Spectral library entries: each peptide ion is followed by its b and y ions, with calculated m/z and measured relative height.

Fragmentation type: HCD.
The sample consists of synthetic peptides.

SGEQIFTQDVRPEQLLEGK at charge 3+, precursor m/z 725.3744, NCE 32
145.061	170	b2
147.113	70	y1
204.134	350	y2
274.103	280	b3
333.177	160	y3
402.162	320	b4
446.261	90	y4
515.246	80	b5
535.304	40	y9(2+)
559.345	30	y5
584.838	310	y10(2+)
642.351	80	y11(2+)
662.314	10	b6
687.404	20	y6
706.381	140	y12(2+)
756.904	420	y13(2+)
830.439	999	y14(2+)
886.981	410	y15(2+)
913.499	70	y8
951.010	100	y16(2+)
1015.531	10	y17(2+)
1069.600	30	y9
1168.668	50	y10
1283.695	30	y11
1411.754	20	y12
1512.802	20	y13

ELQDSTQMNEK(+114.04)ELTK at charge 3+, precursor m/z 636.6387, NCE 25
147.113	70	y1
243.134	100	b2
248.160	110	y2
361.245	80	y3
366.716	20	y5(2+)
371.193	30	b3
431.237	20	y6(2+)
486.219	10	b4
488.259	110	y7(2+)
490.287	90	y4
553.779	150	y8(2+)
617.808	120	y9(2+)
668.332	290	y10(2+)
711.848	370	y11(2+)
732.425	100	y5
769.362	999	y12(2+)
802.358	30	b7
833.391	430	y13(2+)
861.468	80	y6
889.933	20	y14(2+)
933.398	10	b8
975.511	200	y7
1106.551	150	y8
1234.610	20	y9

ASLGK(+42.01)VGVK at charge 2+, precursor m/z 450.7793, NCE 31
147.113	90	y1
159.076	140	b2
246.181	20	y2
303.203	150	y3
371.745	150	y7(2+)
402.271	160	y4
572.377	100	y5
629.398	999	y6
742.482	350	y7
829.514	120	y8

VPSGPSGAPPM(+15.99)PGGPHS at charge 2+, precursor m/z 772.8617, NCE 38
106.050	25	y1
197.128	210	b2
243.109	123	y2
284.160	62	b3
340.162	185	y3
341.182	111	b4
397.183	123	y4
398.176	37	y8(2+)
446.703	185	y9(2+)
454.204	99	y5
525.267	12	b6
551.257	999	y6
554.248	271	y12(2+)
582.288	37	b7
602.774	12	y13(2+)
653.325	136	b8
698.293	49	y7
795.345	111	y8
892.398	530	y9
963.435	37	y10
1020.457	49	y11
1107.489	37	y12
1204.542	25	y13
1205.562	12	b14
1261.563	12	y14
1348.595	25	y15

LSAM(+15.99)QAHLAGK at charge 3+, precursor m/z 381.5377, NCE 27
147.113	110	y1
201.123	210	b2
204.134	390	y2
263.161	20	y5(2+)
275.171	380	y3
362.709	30	y7(2+)
378.179	20	b7(2+)
388.255	240	y4
436.226	679	y8(2+)
470.239	20	b9(2+)
471.745	569	y9(2+)
515.261	999	y10(2+)
525.314	320	y5
596.352	380	y6
724.410	460	y7
755.350	100	b7
871.445	140	y8

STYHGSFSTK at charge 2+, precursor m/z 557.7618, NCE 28
147.113	460	y1
189.087	150	b2
248.160	170	y2
335.193	100	y3
382.190	729	y7(2+)
463.722	699	y8(2+)
482.261	60	y4
489.209	250	b4
514.246	180	y9(2+)
546.231	70	b5
569.293	100	y5
626.314	999	y6
633.263	70	b6
763.373	779	y7
780.331	80	b7
867.363	70	b8
926.437	370	y8
968.411	70	b9

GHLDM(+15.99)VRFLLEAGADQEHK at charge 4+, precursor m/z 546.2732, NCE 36
147.113	130	y1
195.088	899	b2
207.111	20	y3(2+)
284.172	390	y2
308.172	220	b3
328.654	80	y5(2+)
364.172	110	y6(2+)
392.683	150	y7(2+)
413.214	300	y3
423.199	70	b4
428.201	30	y8(2+)
486.740	470	b8(2+)
541.273	160	y4
543.282	999	b9(2+)
570.234	30	b5
599.824	460	b10(2+)
656.300	440	y5
664.345	370	b11(2+)
727.337	200	y6
728.374	110	b13(2+)
784.358	410	y7
855.396	220	y8
972.472	30	b8
984.438	40	y9
1085.556	120	b9
1198.640	40	b10

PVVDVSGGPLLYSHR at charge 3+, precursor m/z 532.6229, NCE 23
197.128	290	b2
281.640	40	y4(2+)
296.197	70	b3
312.178	20	y2
338.182	50	y5(2+)
399.210	100	y3
411.224	50	b4
443.251	90	y7(2+)
471.761	30	y8(2+)
500.272	60	y9(2+)
510.292	40	b5
543.788	150	y10(2+)
562.273	310	y4
593.322	120	y11(2+)
597.324	20	b6
650.836	250	y12(2+)
675.357	140	y5
700.370	999	y13(2+)
711.367	130	b8
749.904	130	y14(2+)
788.441	20	y6
885.494	20	y7
921.504	100	b10
999.537	10	y9
1034.588	20	b11
1086.569	20	y10

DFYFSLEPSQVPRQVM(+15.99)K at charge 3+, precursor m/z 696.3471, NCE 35
147.113	260	y1
263.103	809	b2
294.148	120	y2
387.718	30	y6(2+)
393.217	20	y3
426.166	280	b3
501.282	30	y8(2+)
521.275	20	y4
544.798	60	y9(2+)
573.234	30	b4
593.324	999	y10(2+)
657.845	160	y11(2+)
677.376	30	y5
714.387	100	y12(2+)
757.903	210	y13(2+)
774.429	390	y6
831.438	120	y14(2+)
873.497	90	y7
912.969	30	y15(2+)
1001.556	50	y8
1088.588	50	y9
1185.641	270	y10
1314.683	20	y11